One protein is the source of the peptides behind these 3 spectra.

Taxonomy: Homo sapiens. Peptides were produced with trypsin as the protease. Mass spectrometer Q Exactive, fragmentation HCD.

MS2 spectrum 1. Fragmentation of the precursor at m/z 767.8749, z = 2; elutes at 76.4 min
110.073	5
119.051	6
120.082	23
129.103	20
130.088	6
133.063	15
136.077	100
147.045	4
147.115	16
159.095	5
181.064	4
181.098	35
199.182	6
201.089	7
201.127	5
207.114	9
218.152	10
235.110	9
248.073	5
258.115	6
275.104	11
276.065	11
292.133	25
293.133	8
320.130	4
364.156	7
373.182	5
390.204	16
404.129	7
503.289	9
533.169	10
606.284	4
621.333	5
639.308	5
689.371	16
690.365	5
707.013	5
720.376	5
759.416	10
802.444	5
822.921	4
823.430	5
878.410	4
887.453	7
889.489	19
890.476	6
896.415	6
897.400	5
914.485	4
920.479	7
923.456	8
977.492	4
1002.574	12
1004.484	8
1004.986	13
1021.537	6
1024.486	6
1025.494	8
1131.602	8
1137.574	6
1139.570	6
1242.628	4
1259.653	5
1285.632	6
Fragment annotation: y1 = 147.115 | y3 = 390.204 | y4 = 503.289 | y5 = 689.371 | y6 = 802.444 | y7 = 889.489 | y8 = 1002.574 | y9 = 1131.602 | y10 = 1259.653 | b2 = 276.065 | b3 = 404.129 | b4 = 533.169 | y1-H2O = 129.103 | y1-NH3 = 130.088 | y3-NH3 = 373.182 | y10-NH3 = 1242.628 | y10-H2O++ = 621.333 | a2 = 248.073 | immonium W = 159.095
Best match: DC[+57.0215]QELSLWINEK
How sure: secure
Runners-up: none

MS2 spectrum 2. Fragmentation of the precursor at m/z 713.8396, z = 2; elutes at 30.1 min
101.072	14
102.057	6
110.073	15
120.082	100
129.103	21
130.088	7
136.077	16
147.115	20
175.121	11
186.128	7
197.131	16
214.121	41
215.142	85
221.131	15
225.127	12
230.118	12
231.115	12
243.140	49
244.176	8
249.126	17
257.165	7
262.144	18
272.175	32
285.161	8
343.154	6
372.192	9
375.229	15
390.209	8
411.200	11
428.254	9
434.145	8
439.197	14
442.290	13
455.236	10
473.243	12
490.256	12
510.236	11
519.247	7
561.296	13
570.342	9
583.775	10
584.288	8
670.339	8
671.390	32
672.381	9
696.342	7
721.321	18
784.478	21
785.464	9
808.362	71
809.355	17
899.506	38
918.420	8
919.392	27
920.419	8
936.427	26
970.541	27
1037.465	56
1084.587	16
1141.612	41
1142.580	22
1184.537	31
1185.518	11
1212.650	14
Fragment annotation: y1 = 147.115 | y2 = 262.144 | y3 = 375.229 | y4 = 490.256 | y5 = 561.296 | y6 = 721.321 | y7 = 808.362 | y8 = 936.427 | y9 = 1037.465 | y9++ = 519.247 | y10 = 1184.537 | b2 = 243.140 | b3 = 390.209 | y1-H2O = 129.103 | y1-NH3 = 130.088 | y8-H2O = 918.420 | y9-H2O++ = 510.236 | y10-H2O++ = 583.775 | b2-H2O = 225.127 | b3-H2O = 372.192 | b4-H2O = 473.243 | b8-H2O = 919.392 | a1 = 102.057 | a2 = 215.142 | int. FT-CO = 221.131 | int. TQ = 230.118 | int. FT-H2O = 231.115 | int. FT = 249.126 | immonium Q = 101.072 | immonium F = 120.082
Best match: ELFTQSC[+57.0215]ADLDK
How sure: secure
Runners-up: none

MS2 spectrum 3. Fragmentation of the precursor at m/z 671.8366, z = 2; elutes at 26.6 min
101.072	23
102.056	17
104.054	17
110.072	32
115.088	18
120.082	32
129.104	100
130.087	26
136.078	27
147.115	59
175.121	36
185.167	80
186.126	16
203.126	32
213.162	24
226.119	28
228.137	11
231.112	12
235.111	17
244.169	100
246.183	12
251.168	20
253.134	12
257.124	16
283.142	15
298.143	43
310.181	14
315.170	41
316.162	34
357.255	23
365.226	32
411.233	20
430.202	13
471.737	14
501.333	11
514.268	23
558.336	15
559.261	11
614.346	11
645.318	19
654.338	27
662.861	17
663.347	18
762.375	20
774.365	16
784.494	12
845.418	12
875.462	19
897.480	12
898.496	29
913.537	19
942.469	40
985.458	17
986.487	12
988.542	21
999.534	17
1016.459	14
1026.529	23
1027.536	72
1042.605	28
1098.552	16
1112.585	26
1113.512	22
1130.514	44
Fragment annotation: y1 = 147.115 | y2 = 310.181 | y4 = 514.268 | y5 = 645.318 | y6 = 774.365 | y8 = 1016.459 | y9 = 1130.514 | b2 = 213.162 | y1-H2O = 129.104 | y1-NH3 = 130.087 | a2 = 185.167 | immonium Q = 101.072 | immonium E = 102.056 | immonium M = 104.054 | immonium F = 120.082 | immonium Y = 136.078
Best match: VINNQEMGFYK
How sure: secure
Runners-up: none

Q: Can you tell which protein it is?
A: Spectrin beta chain, non-erythrocytic 1 (SPTBN1, Q01082).